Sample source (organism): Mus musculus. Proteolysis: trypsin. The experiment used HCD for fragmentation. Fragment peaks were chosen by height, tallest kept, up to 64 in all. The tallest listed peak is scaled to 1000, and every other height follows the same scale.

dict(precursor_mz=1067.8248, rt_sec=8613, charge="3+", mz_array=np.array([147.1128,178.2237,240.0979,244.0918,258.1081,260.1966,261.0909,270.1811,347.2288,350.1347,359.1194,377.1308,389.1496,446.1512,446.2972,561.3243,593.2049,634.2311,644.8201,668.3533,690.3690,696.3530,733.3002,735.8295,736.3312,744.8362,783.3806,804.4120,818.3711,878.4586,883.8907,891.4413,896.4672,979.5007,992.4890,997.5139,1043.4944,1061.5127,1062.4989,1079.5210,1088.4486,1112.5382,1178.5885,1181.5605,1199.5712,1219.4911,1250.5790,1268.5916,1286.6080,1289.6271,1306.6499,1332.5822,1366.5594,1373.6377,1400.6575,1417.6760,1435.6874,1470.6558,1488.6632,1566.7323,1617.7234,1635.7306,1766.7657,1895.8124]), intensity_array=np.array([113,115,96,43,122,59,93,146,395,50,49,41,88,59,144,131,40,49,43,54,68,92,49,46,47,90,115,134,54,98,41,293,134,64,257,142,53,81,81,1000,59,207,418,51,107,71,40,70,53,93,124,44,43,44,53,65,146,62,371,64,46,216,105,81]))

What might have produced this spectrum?
#1 GVIMSAHSLTDSSSDFMEQVSTSNEDVSLK (0.99)

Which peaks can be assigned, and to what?
1079.5210 y10; 1178.5885 y11; 347.2288 y3; 1488.6632 b15; 891.4413 y8; 992.4890 y9; 1635.7306 b16; 1112.5382 b11; 1435.6874 y13; 270.1811 b3; 446.2972 y4; 997.5139 b10; 804.4120 y7; 896.4672 b9; 561.3243 y5; 1306.6499 y12; 258.1081 int(EQ); 783.3806 b8; 147.1128 y1; 1199.5712 b12; 1766.7657 b17; 878.4586 b9-H2O; 240.0979 int(EQ-H2O); 261.0909 int(ME); 1289.6271 y12-NH3; 696.3530 b7; 744.8362 b15++; 389.1496 int(MEQ); 1895.8124 b18; 1061.5127 y10-H2O; 1062.4989 y10-NH3; 1268.5916 b13-H2O; 690.3690 y6; 1417.6760 y13-H2O; 1566.7323 y14; 979.5007 b10-H2O; 1470.6558 b15-H2O; 260.1966 y2; 446.1512 int(SNED); 668.3533 a7; 818.3711 b16++; 1286.6080 b13; 1181.5605 b12-H2O; 350.1347 int(SDF); 359.1194 int(NED); 736.3312 b15-H2O++ isotope; 735.8295 b15-H2O++; 1617.7234 b16-H2O; 1373.6377 b14; 644.8201 y12-H2O++; 244.0918 int(NE); 377.1308 int(DSSS); 883.8907 b17++

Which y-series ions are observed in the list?
y1, y2, y3, y4, y5, y6, y7, y8, y9, y10, y11, y12, y13 and y14.

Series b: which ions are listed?
b3, b7, b8, b9, b10, b11, b12, b13, b14, b15, b16, b17 and b18.

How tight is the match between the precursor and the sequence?
The calculated m/z equals 1067.8236; accordingly, the error equals +1.1 ppm.

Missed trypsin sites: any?
Count: 0.